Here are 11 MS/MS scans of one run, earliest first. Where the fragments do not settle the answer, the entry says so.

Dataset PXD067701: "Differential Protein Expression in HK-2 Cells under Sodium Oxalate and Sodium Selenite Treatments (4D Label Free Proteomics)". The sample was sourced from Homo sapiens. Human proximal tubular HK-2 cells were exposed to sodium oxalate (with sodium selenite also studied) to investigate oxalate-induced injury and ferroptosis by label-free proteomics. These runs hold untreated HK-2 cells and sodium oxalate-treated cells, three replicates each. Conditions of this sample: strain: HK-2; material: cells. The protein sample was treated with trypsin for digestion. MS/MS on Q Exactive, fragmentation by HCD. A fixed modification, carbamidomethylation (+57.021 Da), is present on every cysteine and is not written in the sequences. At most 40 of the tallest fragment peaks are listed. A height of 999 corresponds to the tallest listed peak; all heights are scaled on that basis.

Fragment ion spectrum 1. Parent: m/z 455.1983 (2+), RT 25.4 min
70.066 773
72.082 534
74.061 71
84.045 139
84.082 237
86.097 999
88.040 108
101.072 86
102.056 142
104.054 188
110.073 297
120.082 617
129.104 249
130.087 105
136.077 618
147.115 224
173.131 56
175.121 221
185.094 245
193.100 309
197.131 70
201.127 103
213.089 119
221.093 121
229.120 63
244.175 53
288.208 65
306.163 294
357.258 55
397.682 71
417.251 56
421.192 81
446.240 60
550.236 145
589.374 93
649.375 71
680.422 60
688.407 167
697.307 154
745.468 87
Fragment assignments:
175.121  y1+ +R
306.163  y2+ +M
421.192  y3+ +D
550.236  y4+ +E
697.307  y5+ +F
397.682  y6++ +P
213.089  b2+ +DP
88.040  a1+
185.094  a2+
70.066  Imm-P
84.045  Imm-E-H2O
102.056  Imm-E
104.054  Imm-M
120.082  Imm-F
Rank 1: DPFEDMR - secure, 99%

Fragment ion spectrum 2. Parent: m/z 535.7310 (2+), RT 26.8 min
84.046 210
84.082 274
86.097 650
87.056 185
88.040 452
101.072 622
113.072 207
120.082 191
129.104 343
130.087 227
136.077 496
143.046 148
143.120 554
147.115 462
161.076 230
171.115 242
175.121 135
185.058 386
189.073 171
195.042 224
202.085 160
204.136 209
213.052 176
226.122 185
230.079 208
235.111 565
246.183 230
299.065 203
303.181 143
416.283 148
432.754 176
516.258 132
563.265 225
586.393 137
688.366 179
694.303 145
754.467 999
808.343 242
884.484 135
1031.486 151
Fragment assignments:
175.121  y1+ +R
303.181  y2+ +Q
563.265  y4+ +ME
694.303  y5+ +M
808.343  y6+ +N
88.040  a1+
235.111  a2+
84.046  Imm-E-H2O
87.056  Imm-N
101.072  Imm-Q
120.082  Imm-F
Rank 1: DFNMMEQR - probable, 85%

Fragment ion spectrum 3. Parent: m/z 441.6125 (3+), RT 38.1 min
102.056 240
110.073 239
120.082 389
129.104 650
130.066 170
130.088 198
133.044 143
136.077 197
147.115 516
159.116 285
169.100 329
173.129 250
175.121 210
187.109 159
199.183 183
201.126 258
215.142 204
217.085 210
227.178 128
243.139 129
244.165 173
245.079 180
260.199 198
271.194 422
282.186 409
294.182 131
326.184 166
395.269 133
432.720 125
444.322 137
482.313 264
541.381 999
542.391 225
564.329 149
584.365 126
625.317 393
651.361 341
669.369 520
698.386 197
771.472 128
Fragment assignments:
147.115  y1+ +K
260.199  y2+ +L
444.322  y4+ +AI
541.381  y5+ +P
271.194  y5++
669.369  b7+
129.104  y1-H2O+
130.088  y1-NH3+
564.329  b6-H2O+
651.361  b7-H2O+
326.184  b7-H2O++
282.186  internal IPA
395.269  internal IPAI
Rank 1: KPPSATSIPAILK - probable, 90%

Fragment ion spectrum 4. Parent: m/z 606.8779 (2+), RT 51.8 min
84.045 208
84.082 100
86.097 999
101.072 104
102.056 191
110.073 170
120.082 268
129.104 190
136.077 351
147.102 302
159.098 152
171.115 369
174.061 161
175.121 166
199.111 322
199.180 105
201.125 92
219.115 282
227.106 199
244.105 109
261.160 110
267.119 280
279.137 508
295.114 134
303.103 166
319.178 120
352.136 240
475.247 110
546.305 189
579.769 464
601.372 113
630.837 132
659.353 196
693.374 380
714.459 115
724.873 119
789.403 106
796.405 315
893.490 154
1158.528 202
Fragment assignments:
261.160  y2+ +NK
601.372  y6+
714.459  y7+ +L
171.115  b2+ +LG
129.104  y1-H2O+
84.045  Imm-Q-NH3
84.082  Imm-K-NH3
86.097  Imm-L/I
101.072  Imm-Q
Rank 1: LGVTQLAVAVNK - uncertain, 60%

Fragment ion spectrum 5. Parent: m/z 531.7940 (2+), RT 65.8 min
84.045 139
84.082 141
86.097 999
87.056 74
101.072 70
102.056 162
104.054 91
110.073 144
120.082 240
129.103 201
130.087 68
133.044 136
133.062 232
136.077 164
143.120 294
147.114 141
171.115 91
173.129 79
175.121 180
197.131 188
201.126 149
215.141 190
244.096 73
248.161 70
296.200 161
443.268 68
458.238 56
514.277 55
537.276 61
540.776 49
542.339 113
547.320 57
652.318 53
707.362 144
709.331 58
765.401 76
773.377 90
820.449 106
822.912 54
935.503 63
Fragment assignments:
147.114  y1+ +K
248.161  y2+ +T
547.320  y4+ +WL
707.362  y5+ +C
820.449  y6+ +I
129.103  y1-H2O+
130.087  y1-NH3+
102.056  a1+
215.141  a2+
84.045  Imm-E-H2O
84.082  Imm-K-NH3
86.097  Imm-L/I
133.044  Imm-C(cam)
Rank 1: EIICWLTK - probable, 90%

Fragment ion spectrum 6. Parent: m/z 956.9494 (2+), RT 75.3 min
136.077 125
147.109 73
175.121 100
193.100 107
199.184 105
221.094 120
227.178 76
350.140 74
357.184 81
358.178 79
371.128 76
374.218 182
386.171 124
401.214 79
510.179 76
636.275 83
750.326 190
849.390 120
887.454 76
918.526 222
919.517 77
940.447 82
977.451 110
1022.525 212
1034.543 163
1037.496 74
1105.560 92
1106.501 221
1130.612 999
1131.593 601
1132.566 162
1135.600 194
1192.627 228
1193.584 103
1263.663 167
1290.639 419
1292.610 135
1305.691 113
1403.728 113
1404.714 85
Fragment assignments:
175.121  y1+ +R
374.218  y3+ +AQ
918.526  y8+
1130.612  y10+ +PD
1290.639  y11+ +C
1403.728  y12+ +L
221.094  b2+ +GY
350.140  b3+ +E
193.100  a2+
136.077  Imm-Y
Rank 1: GYECLCPDGFQLVAQR - secure, 99%

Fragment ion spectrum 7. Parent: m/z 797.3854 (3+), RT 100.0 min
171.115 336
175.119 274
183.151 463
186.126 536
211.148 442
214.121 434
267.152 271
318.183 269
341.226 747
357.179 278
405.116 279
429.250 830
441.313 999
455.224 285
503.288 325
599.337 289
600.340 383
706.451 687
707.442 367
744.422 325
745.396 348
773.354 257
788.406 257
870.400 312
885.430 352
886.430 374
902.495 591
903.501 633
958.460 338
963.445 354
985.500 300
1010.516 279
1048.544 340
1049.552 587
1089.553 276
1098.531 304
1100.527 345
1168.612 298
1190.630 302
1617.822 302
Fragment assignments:
175.119  y1+ +R
503.288  y5+
1010.516  y9+
Rank 1: TSETEGWVVSSESCSFLSIGAR via the M+1 peak - uncertain, 55%

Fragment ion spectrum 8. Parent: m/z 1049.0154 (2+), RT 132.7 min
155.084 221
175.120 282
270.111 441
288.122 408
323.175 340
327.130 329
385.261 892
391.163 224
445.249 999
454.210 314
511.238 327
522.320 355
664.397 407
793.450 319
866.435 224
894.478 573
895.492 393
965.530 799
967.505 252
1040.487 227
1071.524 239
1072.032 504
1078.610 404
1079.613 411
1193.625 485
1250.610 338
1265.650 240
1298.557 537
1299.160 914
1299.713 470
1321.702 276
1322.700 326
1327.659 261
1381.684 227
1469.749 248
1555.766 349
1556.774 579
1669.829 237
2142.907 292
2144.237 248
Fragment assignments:
445.249  y4+
1040.487  p-NH3++
Rank 1: DSLGLCSVSCALEFIPNSK - uncertain, 60% / QIDDRKEWLTNFMEDR via the M+1 peak - outside chance, 10%

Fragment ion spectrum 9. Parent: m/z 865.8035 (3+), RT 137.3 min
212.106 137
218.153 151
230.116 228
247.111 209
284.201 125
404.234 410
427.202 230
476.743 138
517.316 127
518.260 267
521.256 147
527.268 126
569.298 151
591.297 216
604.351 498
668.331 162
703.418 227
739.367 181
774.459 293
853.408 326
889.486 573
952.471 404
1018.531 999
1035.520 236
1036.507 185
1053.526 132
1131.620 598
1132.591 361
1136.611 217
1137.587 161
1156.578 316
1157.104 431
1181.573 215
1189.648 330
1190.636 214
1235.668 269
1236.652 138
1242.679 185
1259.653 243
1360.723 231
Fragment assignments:
218.153  y2+ +AK
404.234  y3+ +W
517.316  y4+ +L
604.351  y5+ +S
703.418  y6+ +V
774.459  y7+ +A
889.486  y8+ +D
1018.531  y9+ +E
1131.620  y10+ +I
1360.723  y12+ +TQ
284.201  b3+ +LGI
1136.611  b11+
1235.668  b12+ +V
212.106  internal PN
230.116  internal TQ
521.256  internal PNTAH
Rank 1: LGIPNTAHFANVTQIEDAVSLWAK - secure, 99%

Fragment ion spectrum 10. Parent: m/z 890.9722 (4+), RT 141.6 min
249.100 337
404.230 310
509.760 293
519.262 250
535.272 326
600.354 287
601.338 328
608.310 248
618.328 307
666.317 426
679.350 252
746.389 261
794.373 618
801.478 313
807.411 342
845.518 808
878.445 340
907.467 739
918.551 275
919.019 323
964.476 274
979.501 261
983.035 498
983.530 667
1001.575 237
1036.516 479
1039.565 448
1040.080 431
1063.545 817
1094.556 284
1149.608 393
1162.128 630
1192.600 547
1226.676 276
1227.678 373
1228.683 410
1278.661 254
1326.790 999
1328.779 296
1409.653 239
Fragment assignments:
845.518  y7+
1326.790  y12+
983.035  y17++
1039.565  y18++ +L
519.262  b4+
618.328  b5+ +V
746.389  b6+ +Q
983.530  y17++ isotope
Rank 1: YVQQVQVSCFNELEVCIHPDGVIPVLTFLR via the M+1 peak - uncertain, 60%

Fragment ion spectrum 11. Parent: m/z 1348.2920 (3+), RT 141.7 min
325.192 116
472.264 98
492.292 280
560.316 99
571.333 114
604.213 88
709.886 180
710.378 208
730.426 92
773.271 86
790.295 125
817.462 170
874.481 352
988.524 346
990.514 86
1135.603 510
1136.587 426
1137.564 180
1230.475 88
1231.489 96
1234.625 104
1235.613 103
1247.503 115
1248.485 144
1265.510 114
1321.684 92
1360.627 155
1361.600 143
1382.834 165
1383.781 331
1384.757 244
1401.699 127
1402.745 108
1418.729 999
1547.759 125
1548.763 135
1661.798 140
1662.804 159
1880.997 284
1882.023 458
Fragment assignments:
492.292  y4+
817.462  y7+ +PEV
874.481  y8+ +G
988.524  y9+ +N
1135.603  y10+ +F
1321.684  y12+ +SV
1418.729  y13+ +P
709.886  y13++
1547.759  y14+ +E
1661.798  y15+ +N
1265.510  b11+
1401.699  y13-NH3+
1247.503  b11-H2O+
1248.485  b11-NH3+
325.192  internal PNL
472.264  internal PNLF
571.333  internal PNLFV
1548.763  y14+ isotope
1662.804  y15+ isotope
Rank 1: MFSYDNYEGSAPNLFVWNDMNEPSVFNGPEVTMLK - probable, 90%